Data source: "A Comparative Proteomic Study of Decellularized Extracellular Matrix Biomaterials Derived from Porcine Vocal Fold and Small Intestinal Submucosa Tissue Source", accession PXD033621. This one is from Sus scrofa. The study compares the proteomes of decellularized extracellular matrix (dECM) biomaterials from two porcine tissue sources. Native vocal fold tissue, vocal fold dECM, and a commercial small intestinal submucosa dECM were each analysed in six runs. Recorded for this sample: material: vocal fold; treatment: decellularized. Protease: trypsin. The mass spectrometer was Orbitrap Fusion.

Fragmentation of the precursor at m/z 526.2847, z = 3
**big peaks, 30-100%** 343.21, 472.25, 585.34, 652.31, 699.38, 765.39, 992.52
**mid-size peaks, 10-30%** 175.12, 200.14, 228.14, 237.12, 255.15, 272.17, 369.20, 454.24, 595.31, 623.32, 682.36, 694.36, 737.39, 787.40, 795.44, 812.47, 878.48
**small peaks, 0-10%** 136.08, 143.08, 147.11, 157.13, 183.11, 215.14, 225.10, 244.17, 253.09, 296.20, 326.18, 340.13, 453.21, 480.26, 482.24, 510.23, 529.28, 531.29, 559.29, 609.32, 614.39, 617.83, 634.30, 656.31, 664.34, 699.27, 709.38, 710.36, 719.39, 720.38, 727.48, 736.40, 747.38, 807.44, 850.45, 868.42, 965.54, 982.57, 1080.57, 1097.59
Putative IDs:
  AALSHDGILNLEAPR | 99%
Chemical formula: C68H113N21O22 | Monoisotopic mass: 1575.8369 Da | Observed mass: 1575.832 Da
Identified fragments: 143.08 b2 | 175.12 y1 | 200.14 int(LN-CO) | 225.10 int(SH) | 228.14 int(LN) | 253.09 int(HD) | 255.15 y2-NH3 | 272.17 y2 | 326.18 y3-NH3 | 340.13 int(SHD) | 343.21 y3 | 453.21 int(LSHD) | 454.24 y4-H2O | 472.25 y4 | 480.26 b5 | 585.34 y5 | 609.32 b12-NH3++ | 617.83 b12++ | 634.30 b7-H2O | 652.31 b7 | 682.36 y6-NH3 | 699.38 y6 | 709.38 y13-NH3++ | 737.39 a8 | 747.38 b8-H2O | 765.39 b8 | 795.44 y7-NH3 | 812.47 y7 | 878.48 b9 | 965.54 y9-NH3 | 982.57 y9 | 992.52 b10 | 1080.57 y10-NH3 | 1097.59 y10